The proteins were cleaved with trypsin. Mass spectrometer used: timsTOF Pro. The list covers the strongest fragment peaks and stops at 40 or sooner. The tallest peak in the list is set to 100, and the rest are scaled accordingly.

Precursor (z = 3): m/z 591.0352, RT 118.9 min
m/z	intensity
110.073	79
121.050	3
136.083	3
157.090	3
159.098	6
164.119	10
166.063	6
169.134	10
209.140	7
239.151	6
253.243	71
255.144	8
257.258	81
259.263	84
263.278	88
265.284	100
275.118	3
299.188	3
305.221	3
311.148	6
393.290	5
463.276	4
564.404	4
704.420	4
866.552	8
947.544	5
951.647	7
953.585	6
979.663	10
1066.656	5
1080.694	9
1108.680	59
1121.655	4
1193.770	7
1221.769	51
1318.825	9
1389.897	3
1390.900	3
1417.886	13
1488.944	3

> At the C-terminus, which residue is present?
V, that is, valine.

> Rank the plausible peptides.
(tmtpro)-EK(tmtpro)LELPVVHV (very strong, 98%)

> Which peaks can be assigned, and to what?
110.073 (imm H), 255.144 (y2), 866.552 (b2), 951.647 (a3), 1108.680 (b4), 1193.770 (a5), 1221.769 (b5), 1318.825 (b6), 1389.897 (a7), 1390.900 (a7 13C), 1417.886 (b7)